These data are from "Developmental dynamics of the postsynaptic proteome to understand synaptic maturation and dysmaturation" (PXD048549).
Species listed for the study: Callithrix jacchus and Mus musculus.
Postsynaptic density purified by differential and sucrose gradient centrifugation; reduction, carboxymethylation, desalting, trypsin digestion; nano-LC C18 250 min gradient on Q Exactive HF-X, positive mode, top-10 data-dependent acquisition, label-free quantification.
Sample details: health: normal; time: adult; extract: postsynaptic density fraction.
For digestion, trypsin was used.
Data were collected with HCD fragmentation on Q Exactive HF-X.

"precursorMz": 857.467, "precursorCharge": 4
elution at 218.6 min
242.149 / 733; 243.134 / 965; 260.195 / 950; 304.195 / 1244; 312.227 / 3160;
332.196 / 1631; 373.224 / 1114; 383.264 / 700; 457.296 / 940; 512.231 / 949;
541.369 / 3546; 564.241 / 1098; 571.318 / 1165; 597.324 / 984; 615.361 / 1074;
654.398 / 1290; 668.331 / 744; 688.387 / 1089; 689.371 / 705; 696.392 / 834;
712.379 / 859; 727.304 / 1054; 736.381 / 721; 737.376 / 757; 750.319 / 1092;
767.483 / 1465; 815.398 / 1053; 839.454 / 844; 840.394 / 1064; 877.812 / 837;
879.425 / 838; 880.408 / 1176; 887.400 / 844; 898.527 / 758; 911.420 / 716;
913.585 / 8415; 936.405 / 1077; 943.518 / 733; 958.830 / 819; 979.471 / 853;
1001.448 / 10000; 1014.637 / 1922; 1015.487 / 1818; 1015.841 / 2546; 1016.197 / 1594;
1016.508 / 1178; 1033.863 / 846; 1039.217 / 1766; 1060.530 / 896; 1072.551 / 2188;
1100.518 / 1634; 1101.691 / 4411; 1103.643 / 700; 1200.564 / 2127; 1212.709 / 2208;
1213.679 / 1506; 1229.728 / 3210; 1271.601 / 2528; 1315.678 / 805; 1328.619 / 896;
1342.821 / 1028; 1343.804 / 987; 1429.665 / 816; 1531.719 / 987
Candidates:
* IVVAGNNEDASFSRPADLDLIQSTPFKPLALK (strong, 90%)
PTMs: none
Molecular formula: C154H248N40O48
Calculated mass: 3425.8195 Da
Bond coverage: 8 of 31
Protein's organism: Callithrix jacchus
Precursor neutral mass: 3425.839 Da
Residues the ladder does not order: I1-V3, G5-L20, Q22-S23, P25-K27, P28-A30, L31-K32
Explained peaks:
* 260.20 = y2
* 312.23 = b3
* 373.22 = int. PFK
* 383.26 = b4
* 457.30 = y8++
* 512.23 = int. PADLD
* 541.37 = y5
* 615.36 = y11++
* 654.40 = int. PFKPLA
* 913.59 = y8
* 1014.64 = y9
* 1039.22 = y29+++
* 1200.56 = b12-NH3
* 1212.71 = y11-NH3
* 1213.68 = y22-H2O++
* 1229.73 = y11
* 1342.82 = y12